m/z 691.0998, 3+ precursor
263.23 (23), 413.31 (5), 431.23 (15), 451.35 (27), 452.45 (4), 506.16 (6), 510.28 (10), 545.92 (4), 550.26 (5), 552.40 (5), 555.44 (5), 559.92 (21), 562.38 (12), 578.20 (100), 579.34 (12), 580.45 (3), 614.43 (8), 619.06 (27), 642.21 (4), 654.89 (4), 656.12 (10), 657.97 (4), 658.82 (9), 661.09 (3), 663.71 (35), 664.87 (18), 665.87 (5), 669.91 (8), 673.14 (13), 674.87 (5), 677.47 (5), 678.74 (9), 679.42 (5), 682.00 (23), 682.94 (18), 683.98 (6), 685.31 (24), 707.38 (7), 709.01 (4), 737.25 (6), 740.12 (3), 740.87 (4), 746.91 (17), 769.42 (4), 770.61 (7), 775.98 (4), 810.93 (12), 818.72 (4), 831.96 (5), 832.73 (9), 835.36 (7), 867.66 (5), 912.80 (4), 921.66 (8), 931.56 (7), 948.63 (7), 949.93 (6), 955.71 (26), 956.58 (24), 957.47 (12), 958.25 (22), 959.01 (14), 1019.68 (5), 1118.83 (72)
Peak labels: 451.35 (y_1 +K[TMTpro]); 707.38 (y_3 +QQ); 835.36 (y_4 +Q); 948.63 (y_5 +L); 619.06 (b_5++); 746.91 (b_7++ +QQ); 810.93 (b_8++ +Q); 562.38 (b_4++ or y_2-NH3); 685.31 (parent-H2O+++); 452.45 (y_1 isotope)
Ranked matches:
1. [TMTpro]-K[TMTpro]WSLLQQQK[TMTpro] | 99%
Modifications: a TMTpro tag on the N-terminus, a TMTpro tag on K1 and a TMTpro tag on K9 | Precursor error: +0.2 ppm | Matched intensity: 18% | Bonds covered: 5 of 8 | Source protein: Keratin, type II cytoskeletal 8 (KRT8, P05787) | Position in protein: 122-130 | Taxon: Homo sapiens | Neutral mass: 2070.278 Da | Termini: one end was not made by the enzyme | Residues whose order the peaks leave open: K1-L4

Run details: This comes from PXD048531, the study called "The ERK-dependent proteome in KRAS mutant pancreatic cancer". Source species: Homo sapiens. Sample conditions: material: cultured cells; health: pancreatic ductal adenocarcinoma (KRAS mutant); extract: total peptides (global proteome); multiplexed conditions: SCH772984 1 uM vs vehicle (DMSO), 1 h and 24 h; fraction: 16. The enzyme used for digestion was trypsin. MS instrument: Orbitrap Fusion Lumos | fragmentation: CID. Fragment tolerance: 0.5 m/z.